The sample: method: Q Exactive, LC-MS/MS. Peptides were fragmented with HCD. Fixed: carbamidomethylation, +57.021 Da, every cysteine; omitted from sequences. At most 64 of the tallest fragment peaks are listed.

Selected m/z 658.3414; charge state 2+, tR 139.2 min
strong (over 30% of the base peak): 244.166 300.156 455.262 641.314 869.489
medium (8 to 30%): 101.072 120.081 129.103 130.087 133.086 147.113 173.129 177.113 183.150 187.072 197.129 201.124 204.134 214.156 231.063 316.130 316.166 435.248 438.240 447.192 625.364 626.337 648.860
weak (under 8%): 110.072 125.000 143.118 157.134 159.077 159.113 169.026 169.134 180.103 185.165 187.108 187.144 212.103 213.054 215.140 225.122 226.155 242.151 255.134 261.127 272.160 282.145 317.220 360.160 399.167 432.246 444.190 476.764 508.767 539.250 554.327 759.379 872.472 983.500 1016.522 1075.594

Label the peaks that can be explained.
147.113: y1
244.166: y2
455.262: y4
554.327: y5
625.364: y6
869.489: y8
435.248: y8^2
1016.522: y9
508.767: y9^2
187.072: b2
300.156: b3
447.192: b4
129.103: y1-H2O
130.087: y1-NH3
226.155: y2-H2O
476.764: y9-CH4SO^2
282.145: b3-H2O
159.077: a2
272.160: a3
626.337: p-CH4SO^2
169.134: int VP-CO
197.129: int VP
212.103: int PN
261.127: int LM[Oxidation]
316.166: int PFA
120.081: immonium F

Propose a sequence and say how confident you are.
* DALM[Oxidation]PFAVPNPK: very high, 99%

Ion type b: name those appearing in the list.
b2, b3 and b4.

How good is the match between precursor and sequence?
The mass error is +3.1 ppm, as the calculated m/z is 658.3394.

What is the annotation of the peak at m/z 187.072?
The peak at m/z 187.072 belongs to b2, i.e. the first 2 residues (DA), charge 1+.